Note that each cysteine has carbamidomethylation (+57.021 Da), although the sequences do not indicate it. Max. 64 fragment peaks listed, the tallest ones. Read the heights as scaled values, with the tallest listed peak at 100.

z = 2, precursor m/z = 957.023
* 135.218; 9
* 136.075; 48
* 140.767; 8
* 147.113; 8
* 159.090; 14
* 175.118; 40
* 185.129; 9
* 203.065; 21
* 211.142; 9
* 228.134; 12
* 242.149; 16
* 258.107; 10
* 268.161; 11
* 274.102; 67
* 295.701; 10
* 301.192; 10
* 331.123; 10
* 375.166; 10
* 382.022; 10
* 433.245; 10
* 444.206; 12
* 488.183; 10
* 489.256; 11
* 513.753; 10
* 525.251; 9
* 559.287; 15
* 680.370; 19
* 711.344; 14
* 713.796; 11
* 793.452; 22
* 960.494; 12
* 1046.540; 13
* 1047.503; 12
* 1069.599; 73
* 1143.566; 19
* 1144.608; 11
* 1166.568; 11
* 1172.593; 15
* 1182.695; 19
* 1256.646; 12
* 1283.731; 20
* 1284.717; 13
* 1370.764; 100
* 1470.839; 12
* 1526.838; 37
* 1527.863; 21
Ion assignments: 175.118 y1 | 680.370 y5 | 793.452 y6 | 1069.599 y8 | 1283.731 y10 | 1370.764 y11 | 1526.838 y13 | 203.065 b2 | 274.102 b3 | 444.206 b5 | 185.129 AL internal | 242.149 LQ internal | 136.075 Imm-Y
Best hit: SDALGVSTLLYLQTLYR
P(correct): 0.99
Mods: none; Elemental formula: C87H141N21O27; Backbone bonds with an ion: 10 of 16; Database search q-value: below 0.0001; Source protein: 1,3-beta-glucan synthase (BGS1, B7FQP6); Order not shown by the fragments: S1-D2, T8-L9, L10-Y11, Q13-Y16

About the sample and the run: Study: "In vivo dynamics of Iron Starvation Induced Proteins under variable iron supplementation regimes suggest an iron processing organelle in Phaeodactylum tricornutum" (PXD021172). Sample organism: Phaeodactylum tricornutum. The sample: material: cells. The protease here was trypsin. Instrument of acquisition: Q Exactive Plus.